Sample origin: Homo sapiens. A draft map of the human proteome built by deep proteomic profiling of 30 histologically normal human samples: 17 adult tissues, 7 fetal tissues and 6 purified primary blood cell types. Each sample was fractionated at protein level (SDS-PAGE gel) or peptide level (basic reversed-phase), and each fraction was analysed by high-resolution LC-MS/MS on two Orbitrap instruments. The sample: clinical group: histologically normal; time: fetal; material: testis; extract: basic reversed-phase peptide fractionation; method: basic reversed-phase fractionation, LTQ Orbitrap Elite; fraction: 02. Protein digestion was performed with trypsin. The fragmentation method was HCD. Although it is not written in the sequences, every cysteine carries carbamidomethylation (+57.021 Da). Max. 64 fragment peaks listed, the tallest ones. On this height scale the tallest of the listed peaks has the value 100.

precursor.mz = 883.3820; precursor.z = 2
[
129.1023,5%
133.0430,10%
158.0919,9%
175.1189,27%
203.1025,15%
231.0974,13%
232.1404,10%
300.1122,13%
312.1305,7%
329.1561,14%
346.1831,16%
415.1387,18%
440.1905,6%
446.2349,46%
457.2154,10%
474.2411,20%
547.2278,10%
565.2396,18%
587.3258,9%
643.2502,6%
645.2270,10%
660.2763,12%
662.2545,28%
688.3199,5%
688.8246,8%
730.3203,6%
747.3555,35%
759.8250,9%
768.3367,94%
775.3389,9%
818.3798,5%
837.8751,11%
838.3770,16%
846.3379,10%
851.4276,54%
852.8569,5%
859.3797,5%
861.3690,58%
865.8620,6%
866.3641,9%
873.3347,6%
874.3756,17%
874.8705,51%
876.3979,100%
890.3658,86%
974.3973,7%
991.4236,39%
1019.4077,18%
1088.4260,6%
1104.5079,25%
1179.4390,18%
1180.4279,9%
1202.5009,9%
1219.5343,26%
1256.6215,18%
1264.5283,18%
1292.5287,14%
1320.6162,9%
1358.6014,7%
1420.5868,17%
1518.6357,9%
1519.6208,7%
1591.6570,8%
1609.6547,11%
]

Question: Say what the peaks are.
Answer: 876.40: y7, 768.34: y12++, 890.37: b7, 874.87: p-NH3++, 991.42: y8, 747.36: y6, 662.25: b5, 175.12: y1, 1219.53: y10, 1104.51: y9, 474.24: y4, 1019.41: b8, 1264.53: a10, 1179.44: b9, 874.38: p-H2O++, 1420.59: b11, 346.18: y3, 203.10: a2, 329.16: y3-NH3, 1292.53: b10, 231.10: b2, 547.23: b4, 232.14: y2, 133.04: immonium C(cam), 457.22: y4-NH3, 645.23: b5-NH3, 587.33: y5, 158.09: y1-NH3, 1202.50: y10-NH3, 775.34: b6, 759.83: y12-NH3++, 1518.64: y12-NH3, 1591.66: b13, 688.82: y11++ 13C, 1358.60: y11-NH3, 974.40: y8-NH3, 873.33: b7-NH3, 688.32: y11++

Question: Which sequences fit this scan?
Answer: {"TECRDIDECLQNGR": 0.99}

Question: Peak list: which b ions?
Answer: b2, b4, b5, b6, b7, b8, b9, b10, b11 and b13.